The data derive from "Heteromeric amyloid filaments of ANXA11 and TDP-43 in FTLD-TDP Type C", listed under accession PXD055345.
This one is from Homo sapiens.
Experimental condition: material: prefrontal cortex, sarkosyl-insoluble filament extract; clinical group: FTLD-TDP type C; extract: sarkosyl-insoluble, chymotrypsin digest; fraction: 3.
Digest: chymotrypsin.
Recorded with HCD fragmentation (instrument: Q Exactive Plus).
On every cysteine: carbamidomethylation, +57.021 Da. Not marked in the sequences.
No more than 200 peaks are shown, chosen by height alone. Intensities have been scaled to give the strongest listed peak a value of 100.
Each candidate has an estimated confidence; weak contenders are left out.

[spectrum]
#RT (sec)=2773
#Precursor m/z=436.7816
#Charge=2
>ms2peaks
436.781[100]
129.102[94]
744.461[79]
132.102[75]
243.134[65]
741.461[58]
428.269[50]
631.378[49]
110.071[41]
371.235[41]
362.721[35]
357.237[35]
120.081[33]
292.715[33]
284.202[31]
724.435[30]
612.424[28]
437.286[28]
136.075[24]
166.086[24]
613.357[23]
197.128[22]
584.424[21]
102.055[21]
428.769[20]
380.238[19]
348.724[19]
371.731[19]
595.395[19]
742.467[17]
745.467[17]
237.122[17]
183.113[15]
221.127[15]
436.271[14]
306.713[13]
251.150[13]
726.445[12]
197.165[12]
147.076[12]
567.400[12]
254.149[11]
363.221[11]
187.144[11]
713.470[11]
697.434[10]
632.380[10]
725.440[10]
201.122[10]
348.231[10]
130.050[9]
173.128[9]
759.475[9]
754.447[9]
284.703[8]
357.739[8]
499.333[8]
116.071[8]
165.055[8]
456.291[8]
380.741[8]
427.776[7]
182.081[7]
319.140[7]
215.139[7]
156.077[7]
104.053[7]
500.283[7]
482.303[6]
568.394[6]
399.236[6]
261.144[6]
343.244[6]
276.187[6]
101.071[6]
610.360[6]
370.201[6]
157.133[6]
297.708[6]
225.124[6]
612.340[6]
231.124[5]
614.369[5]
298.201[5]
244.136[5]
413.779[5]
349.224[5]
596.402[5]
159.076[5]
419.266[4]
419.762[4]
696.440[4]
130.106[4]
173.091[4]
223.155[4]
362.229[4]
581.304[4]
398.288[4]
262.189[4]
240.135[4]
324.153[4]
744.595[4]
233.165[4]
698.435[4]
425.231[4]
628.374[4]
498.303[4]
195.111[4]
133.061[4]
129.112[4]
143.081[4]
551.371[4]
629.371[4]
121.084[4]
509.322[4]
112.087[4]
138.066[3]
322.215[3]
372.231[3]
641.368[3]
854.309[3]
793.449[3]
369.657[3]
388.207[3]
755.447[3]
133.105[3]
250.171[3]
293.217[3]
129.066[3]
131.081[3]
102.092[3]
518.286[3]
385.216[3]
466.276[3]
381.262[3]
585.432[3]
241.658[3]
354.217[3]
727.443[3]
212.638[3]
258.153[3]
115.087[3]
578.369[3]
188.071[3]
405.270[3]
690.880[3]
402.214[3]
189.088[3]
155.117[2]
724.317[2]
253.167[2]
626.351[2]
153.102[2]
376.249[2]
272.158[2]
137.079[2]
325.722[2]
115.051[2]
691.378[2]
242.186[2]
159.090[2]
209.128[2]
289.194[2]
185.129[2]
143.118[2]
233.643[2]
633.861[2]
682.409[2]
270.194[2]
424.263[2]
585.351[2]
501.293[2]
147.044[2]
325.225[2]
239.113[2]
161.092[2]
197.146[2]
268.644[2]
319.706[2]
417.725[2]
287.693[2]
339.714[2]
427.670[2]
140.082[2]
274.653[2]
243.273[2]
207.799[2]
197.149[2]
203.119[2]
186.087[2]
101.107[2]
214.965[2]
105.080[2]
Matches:
* KIRTIEL (confidence 98%)
Mods: none
Elemental formula: C39H73N11O11
Precursor mass error: -0.5 ppm
Bond coverage: 6 of 6
Order taken from the database: none
Interpreted peaks:
101.107 a1
102.055 imm(E)
112.087 imm(R-17)
129.112 imm(R)
132.102 y1
133.105 y1 isotope
187.144 TI-28 internal
197.128 TI-18 internal
215.139 TI internal
241.658 b4-17^2+
242.186 b2
243.134 y2-18
244.136 y2-18 isotope
250.171 b4^2+
261.144 y2
270.194 IR internal
297.708 b5-18^2+
298.201 b5-17^2+
306.713 b5^2+
362.229 b6-18^2+
362.721 b6-17^2+
363.221 b6-17^2+ isotope
371.235 b6^2+
381.262 b3-17
398.288 b3
427.776 precursor-18^2+
428.269 precursor-17^2+
428.769 precursor-17^2+ isotope
436.781 precursor^2+
437.286 precursor^2+ isotope
482.303 b4-17
499.333 b4
500.283 RTIE internal
584.424 a5
585.432 a5 isotope
595.395 b5-17
596.402 b5-17 isotope
612.424 b5
631.378 y5
632.380 y5 isotope
713.470 a6
724.435 b6-17
725.440 b6-17 isotope
726.445 y6-18
727.443 y6-18 isotope
741.461 b6
742.467 b6 isotope
744.461 y6
745.467 y6 isotope